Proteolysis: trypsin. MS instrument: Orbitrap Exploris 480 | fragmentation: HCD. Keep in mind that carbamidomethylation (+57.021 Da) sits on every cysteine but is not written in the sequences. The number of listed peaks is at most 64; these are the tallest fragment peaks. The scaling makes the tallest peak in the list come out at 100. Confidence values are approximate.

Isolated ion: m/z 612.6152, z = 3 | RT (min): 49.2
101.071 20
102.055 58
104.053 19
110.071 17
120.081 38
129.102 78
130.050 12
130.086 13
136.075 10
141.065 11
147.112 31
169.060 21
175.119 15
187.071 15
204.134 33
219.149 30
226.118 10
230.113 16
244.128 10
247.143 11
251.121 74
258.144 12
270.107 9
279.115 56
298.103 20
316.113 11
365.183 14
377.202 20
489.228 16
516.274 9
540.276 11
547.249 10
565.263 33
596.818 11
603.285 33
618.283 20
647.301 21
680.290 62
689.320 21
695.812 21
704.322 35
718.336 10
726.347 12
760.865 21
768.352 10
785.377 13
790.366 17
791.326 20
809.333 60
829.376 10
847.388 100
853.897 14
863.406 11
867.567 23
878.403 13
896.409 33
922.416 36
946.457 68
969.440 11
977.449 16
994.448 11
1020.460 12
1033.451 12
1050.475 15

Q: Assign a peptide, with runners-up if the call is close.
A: EGELNDKQLEDGMTEK [0.99]

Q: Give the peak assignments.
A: 101.071 -> imm(Q), 102.055 -> a1, 104.053 -> imm(M), 129.102 -> y1-H2O, 130.086 -> y1-NH3, 147.112 -> y1, 169.060 -> b2-H2O, 187.071 -> b2, 244.128 -> internal-DK, 258.144 -> y2-H2O, 298.103 -> b3-H2O, 316.113 -> b3, 377.202 -> y3, 547.249 -> y5-H2O, 565.263 -> y5, 647.301 -> y11++, 680.290 -> y6, 695.812 -> y12-NH3++, 704.322 -> y12++, 760.865 -> y13++, 768.352 -> b7-H2O, 791.326 -> y7-H2O, 809.333 -> y7, 853.897 -> y15++, 896.409 -> b8-H2O, 922.416 -> y8, 1033.451 -> y9-NH3, 1050.475 -> y9
Further peaks fit a co-eluting peptide: MFVGTAAQEDR, 2+, precursor 612.78. Ions: 175.119 -> y1, 279.115 -> b2, 618.283 -> y5, 689.320 -> y6, 790.366 -> y7, 847.388 -> y8, 946.457 -> y9